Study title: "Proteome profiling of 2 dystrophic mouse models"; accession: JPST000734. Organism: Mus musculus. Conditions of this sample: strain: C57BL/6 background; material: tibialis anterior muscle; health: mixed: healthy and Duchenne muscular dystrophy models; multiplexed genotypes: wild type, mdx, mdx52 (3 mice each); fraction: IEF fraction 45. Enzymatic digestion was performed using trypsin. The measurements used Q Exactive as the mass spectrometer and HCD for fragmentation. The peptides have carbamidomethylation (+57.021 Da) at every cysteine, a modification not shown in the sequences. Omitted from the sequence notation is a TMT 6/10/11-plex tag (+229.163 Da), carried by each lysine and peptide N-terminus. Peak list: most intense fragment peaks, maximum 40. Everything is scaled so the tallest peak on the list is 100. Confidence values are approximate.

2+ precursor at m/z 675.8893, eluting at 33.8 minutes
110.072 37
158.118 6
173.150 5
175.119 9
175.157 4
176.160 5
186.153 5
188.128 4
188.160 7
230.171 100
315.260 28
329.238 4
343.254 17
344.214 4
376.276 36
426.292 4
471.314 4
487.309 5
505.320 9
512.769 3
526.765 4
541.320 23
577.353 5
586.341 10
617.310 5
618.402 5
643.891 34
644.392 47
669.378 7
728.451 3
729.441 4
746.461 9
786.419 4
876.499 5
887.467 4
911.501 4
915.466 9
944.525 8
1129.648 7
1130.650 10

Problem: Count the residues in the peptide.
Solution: Number of residues: 7.

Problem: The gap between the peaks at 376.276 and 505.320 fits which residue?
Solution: The interval measures 129.044 and matches glutamate (E), residue mass 129.043.

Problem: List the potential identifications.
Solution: IM[Oxidation]DQIEK (0.99)

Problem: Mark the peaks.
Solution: 230.17 = cleaved tag, 315.26 = a1, 343.25 = b1, 376.28 = y1, 426.29 = b2-64, 487.31 = y2-18, 505.32 = y2, 541.32 = b3-64, 618.40 = y3, 643.89 = prec-64^2+, 644.39 = prec-64^2+ 13C, 669.38 = b4-64, 728.45 = y4-18, 729.44 = y4-17, 746.46 = y4, 911.50 = b6-64, 944.53 = y6-64

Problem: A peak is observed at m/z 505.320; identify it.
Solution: You are looking at y2 at m/z 505.320, which corresponds to the last 2 residues (EK), charge 1+.

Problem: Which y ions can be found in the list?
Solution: y1, y2, y3 and y4.

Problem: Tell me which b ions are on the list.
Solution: b1.